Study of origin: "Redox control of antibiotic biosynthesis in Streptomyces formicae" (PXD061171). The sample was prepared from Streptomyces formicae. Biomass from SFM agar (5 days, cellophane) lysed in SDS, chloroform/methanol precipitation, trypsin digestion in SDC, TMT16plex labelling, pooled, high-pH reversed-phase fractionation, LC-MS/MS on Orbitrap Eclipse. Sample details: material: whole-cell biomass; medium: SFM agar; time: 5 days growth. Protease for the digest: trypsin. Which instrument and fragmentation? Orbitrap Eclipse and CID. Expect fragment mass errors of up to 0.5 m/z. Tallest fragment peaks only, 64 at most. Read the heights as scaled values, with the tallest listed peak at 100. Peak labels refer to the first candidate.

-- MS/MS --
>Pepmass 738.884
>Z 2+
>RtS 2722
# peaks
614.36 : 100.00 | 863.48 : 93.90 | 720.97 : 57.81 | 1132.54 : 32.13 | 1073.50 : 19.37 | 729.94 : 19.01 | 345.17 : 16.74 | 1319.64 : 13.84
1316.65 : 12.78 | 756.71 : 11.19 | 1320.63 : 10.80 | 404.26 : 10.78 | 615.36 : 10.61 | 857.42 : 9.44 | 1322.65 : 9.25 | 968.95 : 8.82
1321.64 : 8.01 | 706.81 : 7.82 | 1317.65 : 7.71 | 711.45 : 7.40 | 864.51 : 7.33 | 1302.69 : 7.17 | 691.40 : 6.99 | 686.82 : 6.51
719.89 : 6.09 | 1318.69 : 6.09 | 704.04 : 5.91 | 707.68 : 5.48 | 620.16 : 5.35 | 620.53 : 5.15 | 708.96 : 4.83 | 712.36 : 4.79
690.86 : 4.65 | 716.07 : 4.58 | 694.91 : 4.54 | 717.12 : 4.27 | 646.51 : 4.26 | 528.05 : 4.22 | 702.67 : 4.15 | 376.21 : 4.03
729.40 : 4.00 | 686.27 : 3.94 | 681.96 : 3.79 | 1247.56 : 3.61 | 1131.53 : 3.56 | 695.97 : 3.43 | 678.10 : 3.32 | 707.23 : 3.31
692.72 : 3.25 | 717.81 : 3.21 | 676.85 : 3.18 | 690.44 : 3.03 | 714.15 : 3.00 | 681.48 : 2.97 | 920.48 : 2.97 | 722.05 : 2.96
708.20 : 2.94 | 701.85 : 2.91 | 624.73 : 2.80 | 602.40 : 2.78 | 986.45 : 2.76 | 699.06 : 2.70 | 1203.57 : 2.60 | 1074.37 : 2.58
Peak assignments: 345.17 -> y3, 376.21 -> a1, 404.26 -> b1, 602.40 -> b3-18, 614.36 -> y6, 615.36 -> y6 13C, 691.40 -> b4, 729.40 -> y7, 729.94 -> parent-18^2, 857.42 -> y9, 863.48 -> b6, 864.51 -> b6 13C, 920.48 -> b7, 986.45 -> y10, 1073.50 -> y11, 1074.37 -> y11 13C, 1132.54 -> b9, 1203.57 -> b10, 1302.69 -> b11
Plausible peptides: {"[+304.2071]-VSEAGDGPDAVR": 0.99}
Modifications: a TMTpro tag on the N-terminus | Molecular formula: C55[13C]7H102N16[15N]2O23 | Monoisotopic mass: 1475.7541 Da | Intensity explained: 55%